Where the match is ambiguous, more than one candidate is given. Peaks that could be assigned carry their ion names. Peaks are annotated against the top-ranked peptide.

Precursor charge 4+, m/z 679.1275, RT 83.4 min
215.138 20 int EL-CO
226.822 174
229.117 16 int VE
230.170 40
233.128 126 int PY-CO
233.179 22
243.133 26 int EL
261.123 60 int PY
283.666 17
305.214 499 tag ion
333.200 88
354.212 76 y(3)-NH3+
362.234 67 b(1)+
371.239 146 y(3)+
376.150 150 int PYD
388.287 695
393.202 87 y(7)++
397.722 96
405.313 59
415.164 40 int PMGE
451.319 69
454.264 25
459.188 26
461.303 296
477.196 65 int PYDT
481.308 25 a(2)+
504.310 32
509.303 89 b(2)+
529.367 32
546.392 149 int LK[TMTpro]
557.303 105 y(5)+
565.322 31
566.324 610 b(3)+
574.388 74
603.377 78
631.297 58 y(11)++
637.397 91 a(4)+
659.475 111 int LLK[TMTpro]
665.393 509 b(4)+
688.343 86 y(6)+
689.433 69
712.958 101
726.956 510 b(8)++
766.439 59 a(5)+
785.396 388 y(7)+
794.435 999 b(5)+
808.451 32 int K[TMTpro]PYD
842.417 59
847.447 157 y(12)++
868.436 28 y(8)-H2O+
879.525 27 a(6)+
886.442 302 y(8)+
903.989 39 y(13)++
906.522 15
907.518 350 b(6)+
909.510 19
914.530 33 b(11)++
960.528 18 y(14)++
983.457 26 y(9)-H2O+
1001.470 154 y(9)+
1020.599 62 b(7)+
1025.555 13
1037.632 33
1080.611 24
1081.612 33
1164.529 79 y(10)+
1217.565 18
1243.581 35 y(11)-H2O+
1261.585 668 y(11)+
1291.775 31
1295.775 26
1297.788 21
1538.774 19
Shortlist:
1. [TMTpro]-GFGVELLK[TMTpro]PYDTPMGEPVR - confident, 99%
Chemical formula: C112[13C]14H199N25[15N]4O34S
Error: +0.1 ppm
Matched intensity: 75%
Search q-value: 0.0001
From protein: Putative solute-binding periplasmic protein of ABC transport (ssuA, Q6MJM3)
Residues: 212-230
Measured neutral mass: 2712.481 Da
Residues whose order the peaks leave open: G15-E16, P17-R19

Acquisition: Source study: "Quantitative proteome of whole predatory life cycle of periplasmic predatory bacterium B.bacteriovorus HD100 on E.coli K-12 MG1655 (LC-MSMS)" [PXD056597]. Organism of origin: Bdellovibrio bacteriovorus HD100. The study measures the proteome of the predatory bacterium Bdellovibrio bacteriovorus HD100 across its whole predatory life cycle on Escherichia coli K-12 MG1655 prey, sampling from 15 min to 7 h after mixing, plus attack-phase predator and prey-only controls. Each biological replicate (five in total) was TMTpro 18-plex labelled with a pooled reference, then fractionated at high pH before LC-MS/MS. Sample conditions: strain: HD100 and K-12 MG1655; material: cell pellet; genotype: wild type; medium: Ca/HEPES buffer. The protease here was trypsin. The mass spectrometer was Orbitrap Fusion Lumos.